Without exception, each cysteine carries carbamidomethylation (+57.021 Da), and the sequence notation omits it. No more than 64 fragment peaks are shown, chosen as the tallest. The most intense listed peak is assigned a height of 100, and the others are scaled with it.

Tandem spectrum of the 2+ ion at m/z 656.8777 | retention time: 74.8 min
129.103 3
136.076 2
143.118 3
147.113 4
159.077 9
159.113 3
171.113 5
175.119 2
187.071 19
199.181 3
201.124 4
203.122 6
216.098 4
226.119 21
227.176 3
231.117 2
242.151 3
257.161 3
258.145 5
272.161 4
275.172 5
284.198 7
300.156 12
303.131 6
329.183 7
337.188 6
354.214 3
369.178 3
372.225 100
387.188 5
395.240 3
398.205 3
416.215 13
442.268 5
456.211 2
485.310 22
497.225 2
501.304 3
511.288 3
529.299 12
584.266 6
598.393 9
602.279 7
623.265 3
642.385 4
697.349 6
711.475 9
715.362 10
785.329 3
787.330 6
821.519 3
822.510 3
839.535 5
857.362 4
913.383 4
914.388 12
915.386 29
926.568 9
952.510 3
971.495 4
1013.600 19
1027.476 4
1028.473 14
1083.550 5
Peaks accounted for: y(1) +K 147.113 | y(2) +Q 275.172 | y(3) +P 372.225 | y(4) +I 485.310 | y(5) +I 598.393 | y(6) +I 711.475 | y(7) +Q 839.535 | y(8) +S 926.568 | y(9) +S 1013.600 | b(2) +DA 187.071 | b(3) +L 300.156 | b(4) +S 387.188 | b(6) +SQ 602.279 | b(7) +I 715.362 | y(1)-H2O 129.103 | y(2)-H2O 257.161 | y(2)-NH3 258.145 | y(3)-H2O 354.214 | y(7)-NH3 822.510 | b(4)-H2O 369.178 | b(5)-H2O 456.211 | b(6)-H2O 584.266 | b(7)-H2O 697.349 | a(2) 159.077 | a(3) 272.161 | internal-II-CO 199.181 | internal-LS 201.124 | internal-SQ 216.098 | internal-PQ 226.119 | internal-II 227.176 | internal-QI 242.151 | internal-SSQ 303.131 | internal-SQI 329.183 | internal-LSSQ 416.215 | internal-SQII 442.268
Candidate: DALSSQIIIPQK - 99%
Calculated mass: 1311.7398 Da
Precursor mass error: +0.8 ppm
Matched intensity: 69%
Cleavages seen: 10 of 11
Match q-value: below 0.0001
Protein match: Rab GDP dissociation inhibitor (g.27128, A0A1B6GUM8)
Protein positions: 312-323

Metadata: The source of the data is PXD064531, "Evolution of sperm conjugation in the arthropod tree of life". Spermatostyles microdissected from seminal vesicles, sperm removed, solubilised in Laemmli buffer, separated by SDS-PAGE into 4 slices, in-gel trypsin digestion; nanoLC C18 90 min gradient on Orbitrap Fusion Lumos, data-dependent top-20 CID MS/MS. The sample: organism: Cuerna striata; material: spermatostyles (pooled from several males); extract: SDS-PAGE gel slice, in-gel tryptic digest; fraction: gel slice 3. Proteins were subjected to digestion with trypsin. The experiment used Orbitrap Fusion Lumos as its mass spectrometer.